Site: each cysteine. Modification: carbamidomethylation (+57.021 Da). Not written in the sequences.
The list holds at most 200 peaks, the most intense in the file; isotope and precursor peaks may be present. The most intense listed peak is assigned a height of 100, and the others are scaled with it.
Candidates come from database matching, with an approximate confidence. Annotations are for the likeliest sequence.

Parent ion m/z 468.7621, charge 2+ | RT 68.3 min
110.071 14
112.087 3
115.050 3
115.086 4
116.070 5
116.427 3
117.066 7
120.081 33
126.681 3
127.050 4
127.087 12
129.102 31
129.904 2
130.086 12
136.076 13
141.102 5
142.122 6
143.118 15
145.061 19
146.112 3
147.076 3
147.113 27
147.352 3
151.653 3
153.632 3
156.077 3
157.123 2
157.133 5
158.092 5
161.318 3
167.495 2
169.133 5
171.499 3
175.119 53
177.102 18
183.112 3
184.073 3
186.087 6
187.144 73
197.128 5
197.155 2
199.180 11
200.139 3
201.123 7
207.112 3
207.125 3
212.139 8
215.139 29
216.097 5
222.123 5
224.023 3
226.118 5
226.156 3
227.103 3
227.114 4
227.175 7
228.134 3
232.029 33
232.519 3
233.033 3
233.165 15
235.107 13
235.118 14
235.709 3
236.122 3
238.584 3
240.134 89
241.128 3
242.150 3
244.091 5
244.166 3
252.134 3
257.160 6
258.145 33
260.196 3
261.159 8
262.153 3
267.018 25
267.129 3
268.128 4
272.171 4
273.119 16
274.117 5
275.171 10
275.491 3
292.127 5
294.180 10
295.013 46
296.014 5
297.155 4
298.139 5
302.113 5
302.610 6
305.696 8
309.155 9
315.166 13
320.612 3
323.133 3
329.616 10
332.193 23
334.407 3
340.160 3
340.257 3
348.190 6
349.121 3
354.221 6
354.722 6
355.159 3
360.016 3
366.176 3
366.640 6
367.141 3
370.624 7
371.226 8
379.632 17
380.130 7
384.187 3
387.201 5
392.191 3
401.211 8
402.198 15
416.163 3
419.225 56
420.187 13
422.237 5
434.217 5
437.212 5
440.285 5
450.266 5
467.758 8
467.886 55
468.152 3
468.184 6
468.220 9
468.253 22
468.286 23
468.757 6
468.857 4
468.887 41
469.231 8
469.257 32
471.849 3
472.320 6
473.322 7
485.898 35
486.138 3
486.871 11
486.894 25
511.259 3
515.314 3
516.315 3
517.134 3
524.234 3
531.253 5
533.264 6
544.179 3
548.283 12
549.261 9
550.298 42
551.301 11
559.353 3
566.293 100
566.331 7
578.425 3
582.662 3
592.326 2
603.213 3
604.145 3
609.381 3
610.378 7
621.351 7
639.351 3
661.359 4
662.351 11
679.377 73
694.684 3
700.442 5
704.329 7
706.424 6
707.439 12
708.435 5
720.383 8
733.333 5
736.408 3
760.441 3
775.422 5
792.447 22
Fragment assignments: 147.113 y1 | 275.171 y2 | 332.193 y3 | 419.225 y4 | 566.293 y5 | 679.377 y6 | 145.061 b1 | 258.145 b2 | 371.226 b3 | 662.351 b6 | 129.102 y1-H2O | 130.086 y1-NH3 | 257.160 y2-H2O | 315.166 y3-NH3 | 401.211 y4-H2O | 402.198 y4-NH3 | 548.283 y5-H2O | 549.261 y5-NH3 | 240.134 b2-H2O | 117.066 a1 | 273.119 int(SGQ) | 274.117 int(FSG-H2O) | 292.127 int(FSG) | 348.190 int(LFS) | 420.187 int(FSGQ) | 120.081 Imm-F
Ranked matches:
- (carb)-TLLFSGQK (99%)
PTMs: carbamylation on the N-terminus; Calculated monoisotopic mass: 935.5076 Da; Intensity explained: 33%; Precursor neutral mass: 935.510 Da; Order taken from the database: none

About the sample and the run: Derived from Homo sapiens. Sample conditions: clinical group: histologically normal; time: fetal; material: placenta; extract: basic reversed-phase peptide fractionation; method: basic reversed-phase fractionation, LTQ Orbitrap Elite; fraction: 18. Enzymatic digestion was performed using trypsin. Fragment ions were generated by HCD.